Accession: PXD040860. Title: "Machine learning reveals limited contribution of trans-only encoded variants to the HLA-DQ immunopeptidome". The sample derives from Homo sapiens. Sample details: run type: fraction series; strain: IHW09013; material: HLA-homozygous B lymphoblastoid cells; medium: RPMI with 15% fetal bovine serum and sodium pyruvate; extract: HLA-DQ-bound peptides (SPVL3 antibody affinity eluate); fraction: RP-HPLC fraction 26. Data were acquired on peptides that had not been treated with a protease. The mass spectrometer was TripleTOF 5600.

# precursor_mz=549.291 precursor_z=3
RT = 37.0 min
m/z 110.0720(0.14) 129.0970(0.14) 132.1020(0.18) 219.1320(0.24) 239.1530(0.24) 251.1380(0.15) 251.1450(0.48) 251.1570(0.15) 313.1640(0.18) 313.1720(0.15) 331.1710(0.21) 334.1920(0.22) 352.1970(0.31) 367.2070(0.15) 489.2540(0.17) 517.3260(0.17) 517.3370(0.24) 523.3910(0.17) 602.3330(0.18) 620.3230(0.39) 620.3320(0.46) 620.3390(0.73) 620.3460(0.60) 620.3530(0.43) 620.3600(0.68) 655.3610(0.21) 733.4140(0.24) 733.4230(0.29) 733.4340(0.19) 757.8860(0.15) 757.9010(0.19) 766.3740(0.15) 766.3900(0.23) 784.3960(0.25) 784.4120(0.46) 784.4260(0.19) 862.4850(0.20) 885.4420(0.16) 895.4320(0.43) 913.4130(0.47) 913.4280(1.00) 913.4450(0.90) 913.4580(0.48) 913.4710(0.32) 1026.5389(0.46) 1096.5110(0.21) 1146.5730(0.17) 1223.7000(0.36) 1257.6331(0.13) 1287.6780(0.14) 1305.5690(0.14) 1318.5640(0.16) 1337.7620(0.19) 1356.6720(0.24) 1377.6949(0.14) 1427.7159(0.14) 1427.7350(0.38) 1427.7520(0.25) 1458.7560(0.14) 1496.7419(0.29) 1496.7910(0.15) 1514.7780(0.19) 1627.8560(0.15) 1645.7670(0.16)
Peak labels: 132.1020 -> y1, 219.1320 -> y2, 517.3370 -> y5, 620.3460 -> y6, 733.4230 -> y7, 367.2070 -> y7^2, 862.4850 -> y8, 489.2540 -> y9^2, 251.1450 -> b2, 352.1970 -> b3, 784.3960 -> b7, 913.4450 -> b8, 1026.5389 -> b9, 1257.6331 -> b11, 1356.6720 -> b12, 1427.7350 -> b13, 1514.7780 -> b14, 757.8860 -> b14^2, 602.3330 -> y6-18, 1377.6949 -> y13-18, 334.1920 -> b3-18, 766.3900 -> b7-18, 895.4320 -> b8-18, 620.3230 -> b11-18^2, 1496.7419 -> b14-18, 885.4420 -> a8, 110.0720 -> Imm-H
Peptide matches: {"LHTLFGDELCKVASL": "almost certain"}
Mods: none; Formula: C74H120N18O22S; Share of listed intensity explained: 43%; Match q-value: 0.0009; Observed mass: 1644.851 Da; Stretches of unproven order: L1-H2, L4-G6